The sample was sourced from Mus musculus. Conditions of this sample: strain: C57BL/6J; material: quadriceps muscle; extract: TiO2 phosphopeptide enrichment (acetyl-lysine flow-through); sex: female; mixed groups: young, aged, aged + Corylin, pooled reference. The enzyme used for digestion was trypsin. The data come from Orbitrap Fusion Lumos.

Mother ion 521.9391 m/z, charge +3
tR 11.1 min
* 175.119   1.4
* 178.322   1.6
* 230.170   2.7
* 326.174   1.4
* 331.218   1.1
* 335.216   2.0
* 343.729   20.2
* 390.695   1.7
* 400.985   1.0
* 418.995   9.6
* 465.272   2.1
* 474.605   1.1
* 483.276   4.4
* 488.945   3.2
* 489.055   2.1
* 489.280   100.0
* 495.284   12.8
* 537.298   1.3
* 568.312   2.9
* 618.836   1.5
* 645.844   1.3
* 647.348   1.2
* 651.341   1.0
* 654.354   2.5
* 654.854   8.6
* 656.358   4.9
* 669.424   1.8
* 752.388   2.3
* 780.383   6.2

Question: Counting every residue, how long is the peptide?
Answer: The peptide has 9 residues.

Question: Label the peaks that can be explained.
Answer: y1+ +R = 175.119 | y4++ +PGK(+229.16) = 343.729 | y6++ +NE = 465.272 | b1+ +(+229.16)-T = 331.218 | y4-NH3+ = 669.424 | y4-NH3++ = 335.216 | y8-H3PO4++ = 568.312 | b3-H3PO4+ = 537.298 | b4-H3PO4+ = 651.341 | b4-H3PO4++ = 326.174 | b5-H3PO4+ = 780.383 | b5-H3PO4++ = 390.695 | prec-H3PO4+++ = 489.280 | whole tag = 230.170

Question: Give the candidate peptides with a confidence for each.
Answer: (+229.16)-THS(+79.97)NEPGK(+229.16)R
Match confidence: secure
Close rivals: nothing close

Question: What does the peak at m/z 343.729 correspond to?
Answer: That's y4++ at m/z 343.729, in other words the last 4 residues (PGKR), charge 2+.

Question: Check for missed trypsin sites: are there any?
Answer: The missed-cleavage count is 1, with no cut after K8.

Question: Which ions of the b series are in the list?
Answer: b1.